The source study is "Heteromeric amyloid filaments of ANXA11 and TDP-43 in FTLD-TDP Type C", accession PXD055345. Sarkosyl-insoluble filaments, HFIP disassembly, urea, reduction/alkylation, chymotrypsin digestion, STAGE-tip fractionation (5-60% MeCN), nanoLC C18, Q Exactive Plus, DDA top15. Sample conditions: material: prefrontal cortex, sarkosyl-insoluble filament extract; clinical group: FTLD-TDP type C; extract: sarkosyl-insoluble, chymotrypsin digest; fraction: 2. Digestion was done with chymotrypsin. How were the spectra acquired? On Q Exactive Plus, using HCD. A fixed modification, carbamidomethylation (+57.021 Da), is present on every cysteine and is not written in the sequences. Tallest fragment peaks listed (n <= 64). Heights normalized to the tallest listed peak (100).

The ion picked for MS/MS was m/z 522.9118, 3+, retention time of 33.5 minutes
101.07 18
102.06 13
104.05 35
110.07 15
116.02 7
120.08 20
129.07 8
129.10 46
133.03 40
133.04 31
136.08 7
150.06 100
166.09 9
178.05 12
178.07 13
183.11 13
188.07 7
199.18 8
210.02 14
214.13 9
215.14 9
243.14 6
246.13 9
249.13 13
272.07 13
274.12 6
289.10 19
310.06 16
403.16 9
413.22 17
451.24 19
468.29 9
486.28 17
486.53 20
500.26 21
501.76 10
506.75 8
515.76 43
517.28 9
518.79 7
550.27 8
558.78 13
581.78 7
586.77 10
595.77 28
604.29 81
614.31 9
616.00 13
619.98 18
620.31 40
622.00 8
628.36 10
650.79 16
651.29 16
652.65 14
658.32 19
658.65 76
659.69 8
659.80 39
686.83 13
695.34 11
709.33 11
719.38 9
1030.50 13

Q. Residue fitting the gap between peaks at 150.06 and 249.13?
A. Spacing 99.07 -> valine (V), residue mass 99.07.

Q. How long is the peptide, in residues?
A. Its length is 13 residues.

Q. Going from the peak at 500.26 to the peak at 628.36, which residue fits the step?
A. That is a gap of 128.10, so it matches lysine (K) (residue mass 128.09).

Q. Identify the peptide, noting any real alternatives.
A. GRQASKCLECQVM 99%

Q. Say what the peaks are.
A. 101.07: imm Q, 102.06: imm E, 104.05: imm M, 133.04: imm C(cam), 150.06: y1, 214.13: b2, 249.13: y2, 403.16: CLE internal, 413.22: b4, 451.24: b8²⁺, 500.26: b5, 506.75: b9-H2O²⁺, 515.76: b9²⁺, 586.77: b10-H2O²⁺, 595.77: b10²⁺, 628.36: b6, 650.79: b11-H2O²⁺, 651.29: b11-NH3²⁺, 659.80: b11²⁺, 709.33: b12²⁺, 1030.50: b9

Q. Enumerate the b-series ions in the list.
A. b2, b4, b5, b6, b8, b9, b10, b11 and b12.

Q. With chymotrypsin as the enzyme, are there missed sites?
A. 1; cleavage was missed after L8.

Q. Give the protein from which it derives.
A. Citron Rho-interacting kinase (CIT, O14578), residues 1386 to 1398.

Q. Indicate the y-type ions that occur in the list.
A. y1 and y2.